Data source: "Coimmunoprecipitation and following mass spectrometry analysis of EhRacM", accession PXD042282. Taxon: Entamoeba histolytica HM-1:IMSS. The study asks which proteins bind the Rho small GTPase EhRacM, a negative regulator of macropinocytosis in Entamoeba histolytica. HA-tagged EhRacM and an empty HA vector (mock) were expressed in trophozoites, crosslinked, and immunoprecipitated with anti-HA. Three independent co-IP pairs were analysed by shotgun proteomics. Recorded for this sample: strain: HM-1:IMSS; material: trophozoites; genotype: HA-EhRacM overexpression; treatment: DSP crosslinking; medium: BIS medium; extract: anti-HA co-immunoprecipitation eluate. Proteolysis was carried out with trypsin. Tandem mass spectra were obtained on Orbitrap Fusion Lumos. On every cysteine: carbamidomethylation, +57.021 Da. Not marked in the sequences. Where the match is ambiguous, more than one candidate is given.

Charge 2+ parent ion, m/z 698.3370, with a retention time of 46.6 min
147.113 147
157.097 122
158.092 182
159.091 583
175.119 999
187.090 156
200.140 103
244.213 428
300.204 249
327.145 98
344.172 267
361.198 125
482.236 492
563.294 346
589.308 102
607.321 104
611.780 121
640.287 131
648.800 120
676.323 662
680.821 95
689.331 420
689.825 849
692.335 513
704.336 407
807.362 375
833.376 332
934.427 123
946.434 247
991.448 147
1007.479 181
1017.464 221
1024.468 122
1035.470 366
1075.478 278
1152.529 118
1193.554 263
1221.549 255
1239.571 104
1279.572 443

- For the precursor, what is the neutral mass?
  1394.659 Da; that is (m/z − 1.00728) times 2.

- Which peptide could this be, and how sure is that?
  VGFERDETTWR
Estimated confidence: 0.99
Other candidates: none close

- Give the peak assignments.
  y(1) 175.119; precursor-NH3++ 689.825; imm(W) 159.091; y(5) 692.335; y(7)++ 482.236; y(10)-NH3 1279.572; precursor-H2O++ 689.331; b(6) 704.336; y(6) 807.362; b(9) 1035.470; y(4) 563.294; b(7) 833.376; y(8)-NH3 1075.478; y(2)-NH3 344.172; a(10) 1193.554; b(10) 1221.549; y(7)-NH3 946.434; b(9)-H2O 1017.464; y(1)-NH3 158.092; a(9) 1007.479; y(10)-NH3++ 640.287; y(2) 361.198; b(8) 934.427; b(2) 157.097; y(9)-NH3++ 611.780; y(10)++ 648.800; y(9) 1239.571; b(5) 589.308

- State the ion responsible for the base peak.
  Ion: y(1). m/z: 175.119. Corresponds to the last residue (R), charge 1+.